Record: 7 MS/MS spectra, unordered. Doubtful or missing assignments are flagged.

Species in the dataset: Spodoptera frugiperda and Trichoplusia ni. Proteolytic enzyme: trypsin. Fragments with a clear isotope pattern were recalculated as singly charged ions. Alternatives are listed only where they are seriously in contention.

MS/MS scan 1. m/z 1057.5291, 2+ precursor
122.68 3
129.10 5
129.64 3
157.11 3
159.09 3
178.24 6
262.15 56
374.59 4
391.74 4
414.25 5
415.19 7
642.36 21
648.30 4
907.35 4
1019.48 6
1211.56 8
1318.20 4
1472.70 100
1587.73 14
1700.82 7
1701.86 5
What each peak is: 157.11 (y_1-H2O) | 159.09 (Imm-W) | 262.15 (y_2) | 414.25 (b_3) | 415.19 (int WLD) | 642.36 (b_5) | 1019.48 (y_9) | 1472.70 (y_13) | 1587.73 (y_14) | 1700.82 (y_15)
Possible identities: {"KVWLDPNEINEIANTN(deam)SR": "probable, 85%", "none of these": "unlikely, 15%"}
Modifications: deamidation on N16

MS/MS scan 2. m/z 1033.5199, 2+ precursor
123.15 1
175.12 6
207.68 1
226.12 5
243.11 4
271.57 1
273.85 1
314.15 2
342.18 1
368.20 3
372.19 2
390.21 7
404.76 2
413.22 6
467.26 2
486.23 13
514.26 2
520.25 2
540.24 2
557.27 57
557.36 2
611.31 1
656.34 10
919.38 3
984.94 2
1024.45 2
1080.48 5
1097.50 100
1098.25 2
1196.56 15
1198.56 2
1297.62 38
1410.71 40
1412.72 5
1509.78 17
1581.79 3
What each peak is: 175.12 (y_1) | 226.12 (b_2-H2O) | 243.11 (int QN) | 314.15 (int QNA) | 342.18 (int VQN) | 372.19 (b_3) | 390.21 (y_3) | 413.22 (int VQNA) | 486.23 (b_4) | 540.24 (b_5-NH3) | 557.27 (b_5) | 656.34 (b_6) | 1080.48 (y_9-NH3) | 1097.50 (y_9) | 1196.56 (y_10) | 1297.62 (y_11) | 1410.71 (y_12) | 1509.78 (y_13)
Possible identities: {"(carb)-TVQNAVITVPAYFNDSQR": "probable, 90%"}
Modifications: carbamylation on the N-terminus

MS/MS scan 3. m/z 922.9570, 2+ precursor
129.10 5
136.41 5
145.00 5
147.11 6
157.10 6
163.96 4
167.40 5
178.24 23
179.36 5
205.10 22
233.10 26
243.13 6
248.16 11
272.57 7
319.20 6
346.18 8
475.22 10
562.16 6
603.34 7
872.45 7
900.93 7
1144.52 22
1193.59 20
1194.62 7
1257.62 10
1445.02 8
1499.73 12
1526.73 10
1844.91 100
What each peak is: 129.10 (y_1-H2O) | 147.11 (y_1) | 205.10 (a_2) | 233.10 (b_2) | 243.13 (int LE) | 248.16 (y_2) | 319.20 (y_3) | 346.18 (b_3) | 475.22 (b_4) | 872.45 (y_15++) | 1144.52 (y_10) | 1193.59 (b_10) | 1257.62 (y_11) | 1499.73 (y_13) | 1526.73 (b_13) | 1844.91 (parent)
Possible identities: {"TMLELLNQLDGFEATK and a sodium ion in place of a proton (+21.982 Da), position not fixed by the fragments": "probable, 90%"}

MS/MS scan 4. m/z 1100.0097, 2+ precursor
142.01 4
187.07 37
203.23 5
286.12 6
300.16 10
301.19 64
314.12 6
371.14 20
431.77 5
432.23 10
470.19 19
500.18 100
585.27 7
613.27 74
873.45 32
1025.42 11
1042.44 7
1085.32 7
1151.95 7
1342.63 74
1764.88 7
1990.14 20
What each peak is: 187.07 (int GE) | 286.12 (a_3) | 300.16 (int LGE) | 301.19 (y_3) | 314.12 (b_3) | 371.14 (b_4) | 432.23 (y_4) | 470.19 (int PENE) | 500.18 (b_5) | 585.27 (a_6) | 613.27 (b_6) | 873.45 (y_9) | 1342.63 (y_13)
Possible identities: {"C(pyrocam)GLGELMLPENEPGSSIMPGK": "possible, 40%", "none of these": "possible, 60%"}

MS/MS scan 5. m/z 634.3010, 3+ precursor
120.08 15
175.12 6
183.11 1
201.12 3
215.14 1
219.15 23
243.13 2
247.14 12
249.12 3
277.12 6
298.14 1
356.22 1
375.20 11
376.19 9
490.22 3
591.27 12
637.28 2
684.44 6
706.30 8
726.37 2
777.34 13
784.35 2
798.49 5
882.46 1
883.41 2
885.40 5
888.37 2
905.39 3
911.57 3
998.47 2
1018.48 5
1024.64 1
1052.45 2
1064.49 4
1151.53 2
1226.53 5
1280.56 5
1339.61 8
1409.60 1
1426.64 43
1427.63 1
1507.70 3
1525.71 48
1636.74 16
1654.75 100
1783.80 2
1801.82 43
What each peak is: 120.08 (Imm-F) | 175.12 (y_1) | 183.11 (int SL-H2O) | 201.12 (int SL) | 219.15 (a_2) | 247.14 (b_2) | 249.12 (int FE-CO) | 277.12 (int FE) | 375.20 (y_3) | 376.19 (b_3) | 490.22 (y_4) | 591.27 (y_5) | 706.30 (y_6) | 777.34 (y_7) | 883.41 (b_8) | 888.37 (y_8-NH3) | 905.39 (y_8) | 1018.48 (y_9) | 1226.53 (y_11) | 1339.61 (y_12) | 1409.60 (y_13-NH3) | 1426.64 (y_13) | 1507.70 (y_14-H2O) | 1525.71 (y_14) | 1636.74 (y_15-H2O) | 1654.75 (y_15) | 1783.80 (y_16-H2O) | 1801.82 (y_16)
Possible identities: {"VFEVSLADLQADTDAER and a sodium ion in place of a proton (+21.982 Da), position not fixed by the fragments": "probable, 90%"}
Protein: Small ribosomal subunit protein eS1 (Q95V35)

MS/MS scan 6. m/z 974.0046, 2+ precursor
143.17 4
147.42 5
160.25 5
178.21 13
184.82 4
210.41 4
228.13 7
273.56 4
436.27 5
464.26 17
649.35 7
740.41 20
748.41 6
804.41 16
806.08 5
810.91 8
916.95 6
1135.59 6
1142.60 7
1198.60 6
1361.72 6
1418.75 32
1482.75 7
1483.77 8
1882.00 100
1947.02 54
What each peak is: 228.13 (b_2) | 436.27 (a_4) | 464.26 (b_4) | 649.35 (b_7) | 740.41 (y_8-CH4SO) | 748.41 (b_8) | 804.41 (y_8) | 916.95 (y_19++) | 1142.60 (b_12) | 1198.60 (y_12) | 1418.75 (y_16-CH4SO) | 1482.75 (y_16)
Possible identities: {"INVHGGAVSLGHPIGM(ox)SGAR at M+1": "probable, 85%", "INVHGGAVSLGHP(ox)IGMSGAR at M+1": "unlikely, 5%"}
The site of the modification is ambiguous.
Modifications: oxidation on M16
Protein: acetyl-CoA C-acetyltransferase (LOC113498020, A0A7E5VZE2)

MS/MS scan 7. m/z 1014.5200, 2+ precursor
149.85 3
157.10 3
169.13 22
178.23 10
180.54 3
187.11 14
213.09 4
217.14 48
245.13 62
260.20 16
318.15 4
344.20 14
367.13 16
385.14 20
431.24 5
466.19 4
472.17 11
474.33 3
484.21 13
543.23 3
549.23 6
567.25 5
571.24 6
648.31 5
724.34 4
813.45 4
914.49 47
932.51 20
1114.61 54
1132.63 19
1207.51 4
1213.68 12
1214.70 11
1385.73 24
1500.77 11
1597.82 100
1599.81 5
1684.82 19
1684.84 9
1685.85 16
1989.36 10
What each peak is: nothing assigned
Possible identities: not identified